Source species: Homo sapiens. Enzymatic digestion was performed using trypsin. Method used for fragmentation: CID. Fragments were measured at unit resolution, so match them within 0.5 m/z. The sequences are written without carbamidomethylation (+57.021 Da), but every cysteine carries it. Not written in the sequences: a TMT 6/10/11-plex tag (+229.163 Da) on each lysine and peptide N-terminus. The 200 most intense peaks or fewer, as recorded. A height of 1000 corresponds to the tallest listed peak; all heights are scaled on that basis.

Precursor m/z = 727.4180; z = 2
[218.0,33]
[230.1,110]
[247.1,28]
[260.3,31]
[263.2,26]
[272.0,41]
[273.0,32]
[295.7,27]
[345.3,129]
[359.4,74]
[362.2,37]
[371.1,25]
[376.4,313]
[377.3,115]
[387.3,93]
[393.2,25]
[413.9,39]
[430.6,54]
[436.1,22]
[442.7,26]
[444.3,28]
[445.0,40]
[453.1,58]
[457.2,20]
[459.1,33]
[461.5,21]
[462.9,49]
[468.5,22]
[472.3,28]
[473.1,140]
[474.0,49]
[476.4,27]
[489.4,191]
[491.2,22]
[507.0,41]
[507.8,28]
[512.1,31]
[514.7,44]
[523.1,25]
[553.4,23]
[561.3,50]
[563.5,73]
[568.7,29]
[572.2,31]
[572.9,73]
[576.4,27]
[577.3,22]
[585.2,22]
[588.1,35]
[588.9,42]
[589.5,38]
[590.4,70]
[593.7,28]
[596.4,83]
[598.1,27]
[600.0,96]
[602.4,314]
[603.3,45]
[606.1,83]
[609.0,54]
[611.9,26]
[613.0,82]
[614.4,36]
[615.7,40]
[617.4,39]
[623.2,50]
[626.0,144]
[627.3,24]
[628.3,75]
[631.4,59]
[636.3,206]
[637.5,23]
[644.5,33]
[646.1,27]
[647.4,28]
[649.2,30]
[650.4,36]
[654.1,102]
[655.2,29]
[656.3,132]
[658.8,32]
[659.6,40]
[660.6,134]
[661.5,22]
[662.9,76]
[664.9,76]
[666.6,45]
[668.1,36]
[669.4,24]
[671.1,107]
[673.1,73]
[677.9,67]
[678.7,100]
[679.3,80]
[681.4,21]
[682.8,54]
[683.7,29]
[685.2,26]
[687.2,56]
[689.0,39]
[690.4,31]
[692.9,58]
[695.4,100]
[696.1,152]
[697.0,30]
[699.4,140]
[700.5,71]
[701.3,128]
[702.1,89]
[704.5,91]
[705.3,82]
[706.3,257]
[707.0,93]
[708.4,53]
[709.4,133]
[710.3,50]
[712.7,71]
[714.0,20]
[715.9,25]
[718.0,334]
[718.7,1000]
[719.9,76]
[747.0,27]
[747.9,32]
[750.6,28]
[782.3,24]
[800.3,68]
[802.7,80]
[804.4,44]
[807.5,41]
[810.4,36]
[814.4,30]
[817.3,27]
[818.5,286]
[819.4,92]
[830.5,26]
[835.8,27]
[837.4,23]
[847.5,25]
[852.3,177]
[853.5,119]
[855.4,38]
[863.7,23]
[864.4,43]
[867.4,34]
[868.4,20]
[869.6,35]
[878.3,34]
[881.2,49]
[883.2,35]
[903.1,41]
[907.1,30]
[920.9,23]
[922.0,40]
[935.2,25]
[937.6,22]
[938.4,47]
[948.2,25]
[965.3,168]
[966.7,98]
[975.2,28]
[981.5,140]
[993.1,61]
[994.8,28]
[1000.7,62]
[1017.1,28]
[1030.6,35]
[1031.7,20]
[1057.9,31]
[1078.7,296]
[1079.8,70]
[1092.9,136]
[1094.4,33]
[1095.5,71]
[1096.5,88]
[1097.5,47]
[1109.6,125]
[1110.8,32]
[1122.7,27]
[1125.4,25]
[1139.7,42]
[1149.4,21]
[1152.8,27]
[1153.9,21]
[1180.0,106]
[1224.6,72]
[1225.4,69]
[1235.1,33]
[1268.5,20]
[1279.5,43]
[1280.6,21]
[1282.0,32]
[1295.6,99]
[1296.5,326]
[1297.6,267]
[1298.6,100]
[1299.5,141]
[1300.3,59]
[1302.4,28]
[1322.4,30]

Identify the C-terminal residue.
Lysine (K).

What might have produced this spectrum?
DQYSELLK
Chance of being right: 99%
Close rivals: -

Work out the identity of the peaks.
345.3 b1, 376.4 y1, 377.3 y1 M+1, 473.1 b2, 474.0 b2 M+1, 489.4 y2, 602.4 y3, 603.3 y3 M+1, 636.3 b3, 706.3 b4-NH3, 718.7 precursor-H2O^2+, 818.5 y5, 819.4 y5 M+1, 852.3 b5, 853.5 b5 M+1, 965.3 b6, 981.5 y6, 1078.7 b7, 1079.8 b7 M+1, 1109.6 y7

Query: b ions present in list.
b1, b2, b3, b5, b6 and b7.

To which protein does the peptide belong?
Ecotropic viral integration site 5 protein homolog (EVI5, O60447), residues 186 to 193.

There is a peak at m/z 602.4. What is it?
You are looking at y3 at m/z 602.4, which corresponds to the last 3 residues (LLK), charge 1+.